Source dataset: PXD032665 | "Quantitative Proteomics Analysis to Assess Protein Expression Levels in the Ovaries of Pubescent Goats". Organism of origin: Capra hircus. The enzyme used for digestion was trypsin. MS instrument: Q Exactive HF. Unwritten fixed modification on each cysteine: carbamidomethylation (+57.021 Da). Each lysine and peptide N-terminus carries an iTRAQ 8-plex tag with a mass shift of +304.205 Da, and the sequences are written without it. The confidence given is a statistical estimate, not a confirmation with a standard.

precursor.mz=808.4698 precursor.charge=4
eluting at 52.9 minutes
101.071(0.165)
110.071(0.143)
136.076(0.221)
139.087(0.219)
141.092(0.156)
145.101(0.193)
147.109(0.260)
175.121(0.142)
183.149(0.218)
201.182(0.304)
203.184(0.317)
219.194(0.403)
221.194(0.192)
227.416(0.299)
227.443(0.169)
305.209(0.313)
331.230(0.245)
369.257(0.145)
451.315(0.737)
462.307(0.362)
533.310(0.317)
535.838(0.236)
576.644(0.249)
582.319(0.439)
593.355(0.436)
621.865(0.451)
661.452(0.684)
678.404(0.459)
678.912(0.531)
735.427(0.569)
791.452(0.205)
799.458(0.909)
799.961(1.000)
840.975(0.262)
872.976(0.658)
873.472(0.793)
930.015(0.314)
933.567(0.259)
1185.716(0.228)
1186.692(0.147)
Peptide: KSVFN(+0.98)GLNQM(+15.99)IVVELGTNPLK
Probability correct: 99%
Backbone bonds with an ion: 12 of 20
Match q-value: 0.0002
Precursor neutral mass: 3229.850 Da
Order not shown by the fragments: S2-V3, I11-L15, G16-N18, P19-L20
Explained peaks:
* 451.32 = y1
* 661.45 = y3
* 331.23 = y3++
* 933.57 = y6
* 369.26 = b1++
* 462.31 = b3++
* 535.84 = b4++
* 593.36 = b5++
* 621.87 = b6++
* 678.40 = b7++
* 735.43 = b8++
* 799.46 = b9++
* 872.98 = b10++
* 930.02 = y14-NH3++
* 101.07 = immonium Q
* 305.21 = cleaved tag
* 678.91 = b7++ isotope
* 799.96 = b9++ isotope
* 873.47 = b10++ isotope